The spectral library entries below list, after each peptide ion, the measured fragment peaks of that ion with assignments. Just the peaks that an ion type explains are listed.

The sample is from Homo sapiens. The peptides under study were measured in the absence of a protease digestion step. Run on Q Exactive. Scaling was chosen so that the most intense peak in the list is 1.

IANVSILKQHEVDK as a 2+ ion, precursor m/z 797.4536
147.113/0.011 (y(1))
185.129/0.014 (b(2))
262.140/0.024 (y(2))
299.172/0.076 (b(3))
361.209/0.024 (y(3))
370.244/0.037 (LKQ internal)
467.259/0.021 (b(5)-H2O)
490.252/0.021 (y(4))
627.319/0.029 (y(5))
724.401/0.054 (b(13)(2+))
755.377/0.029 (y(6))
788.946/0.011 (prec-NH3(2+))
883.462/0.061 (y(7))
996.550/0.102 (y(8))
1104.657/0.020 (b(10))
1109.629/0.031 (y(9))
1196.664/0.174 (y(10))
1233.705/0.035 (b(11))
1409.780/0.083 (y(12))
1480.822/0.123 (y(13))
1593.899/1.000 (prec)
Probability: 99%